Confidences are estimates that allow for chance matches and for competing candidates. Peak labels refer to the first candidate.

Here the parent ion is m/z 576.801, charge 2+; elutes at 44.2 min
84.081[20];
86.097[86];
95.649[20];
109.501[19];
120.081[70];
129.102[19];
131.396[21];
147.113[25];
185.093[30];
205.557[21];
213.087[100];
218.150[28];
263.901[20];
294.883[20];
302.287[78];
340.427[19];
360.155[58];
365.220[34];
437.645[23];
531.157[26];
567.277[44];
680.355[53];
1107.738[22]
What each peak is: 84.08 (imm(K-NH3)), 86.10 (imm(L/I)), 120.08 (imm(F)), 129.10 (y1-H2O), 147.11 (y1), 185.09 (a2), 213.09 (b2), 218.15 (y2), 360.16 (b3), 365.22 (y3), 567.28 (y5), 680.36 (y6)
Leading candidate: PDFLISDFAK
Probability correct: 99%
Lower-ranked matches: none found
Mods: none
Molecular formula: C55H81N11O16
Cleavages seen: 7 of 9
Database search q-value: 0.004
Observed mass: 1151.587 Da
Stretches of unproven order: P1-D2, S6-D7

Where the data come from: Species listed for the study: Hordeum vulgare and Rhizopus arrhizus. Sample details: treatment: solid-state fermentation with Rhizopus oryzae; material: brewer's spent grain. The enzyme used for digestion was trypsin. The fragmentation method was HCD, and the measurements were made on Q Exactive HF.